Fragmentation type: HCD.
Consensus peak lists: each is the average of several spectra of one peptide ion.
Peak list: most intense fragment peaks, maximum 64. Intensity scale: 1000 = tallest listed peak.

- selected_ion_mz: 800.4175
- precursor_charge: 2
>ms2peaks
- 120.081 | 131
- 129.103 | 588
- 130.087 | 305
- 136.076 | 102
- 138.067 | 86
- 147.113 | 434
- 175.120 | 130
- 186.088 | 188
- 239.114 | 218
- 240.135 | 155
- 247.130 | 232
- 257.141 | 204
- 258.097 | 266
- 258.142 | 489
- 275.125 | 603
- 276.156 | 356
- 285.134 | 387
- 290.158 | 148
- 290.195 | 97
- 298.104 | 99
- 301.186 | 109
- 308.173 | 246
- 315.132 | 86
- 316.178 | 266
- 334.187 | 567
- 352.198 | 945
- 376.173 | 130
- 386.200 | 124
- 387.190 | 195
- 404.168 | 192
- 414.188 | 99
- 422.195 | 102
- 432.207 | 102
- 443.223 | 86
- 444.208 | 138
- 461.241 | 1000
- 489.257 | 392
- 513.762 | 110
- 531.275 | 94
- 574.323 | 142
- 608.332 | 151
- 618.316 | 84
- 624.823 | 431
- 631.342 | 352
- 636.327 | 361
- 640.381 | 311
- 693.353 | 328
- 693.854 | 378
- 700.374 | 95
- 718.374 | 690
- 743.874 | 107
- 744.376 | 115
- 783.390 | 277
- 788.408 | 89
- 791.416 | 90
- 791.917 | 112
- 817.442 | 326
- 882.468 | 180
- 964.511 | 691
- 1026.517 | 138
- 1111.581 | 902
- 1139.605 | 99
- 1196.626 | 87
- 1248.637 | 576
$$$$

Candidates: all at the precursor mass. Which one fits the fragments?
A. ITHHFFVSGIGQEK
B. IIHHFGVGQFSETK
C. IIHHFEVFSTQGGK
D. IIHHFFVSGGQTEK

A
Match counts for b and y ions: 21 for A, 2 for B, 2 for C and 3 for D.

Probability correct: 0.99
Peak labels: imm. F at 120.08 | y1-H2O+ at 129.10 | y1-NH3+ at 130.09 | y1+ at 147.11 | internal-GQ at 186.09 | internal-TH at 239.11 | internal-HH-CO at 247.13 | internal-HF-CO at 257.14 | y2-H2O+ at 258.14 | internal-HH at 275.13 | y2+ at 276.16 | internal-HF at 285.13 | internal-GQE at 315.13 | b3-H2O+ at 334.19 | b3+ at 352.20 | internal-THH at 376.17 | y3-H2O+ at 386.20 | y3-NH3+ at 387.19 | internal-HHF at 422.20 | internal-HFF at 432.21 | y4-H2O+ at 443.22 | y4-NH3+ at 444.21 | b4+ at 489.26 | b9++ at 513.76 | internal-HFFV at 531.28 | y5+ at 574.32 | a5+ at 608.33 | b5-H2O+ at 618.32 | y11++ at 624.82 | y6+ at 631.34 | b5+ at 636.33 | y12++ at 693.35 | y12++ M+1 at 693.85 | y7+ at 718.37 | y13++ at 743.87 | y13++ M+1 at 744.38 | b6+ at 783.39 | precursor-H2O++ at 791.42 | precursor-H2O++ M+1 at 791.92 | y8+ at 817.44 | b7+ at 882.47 | y9+ at 964.51 | b9+ at 1026.52 | y10+ at 1111.58 | b10+ at 1139.61 | b11+ at 1196.63 | y11+ at 1248.64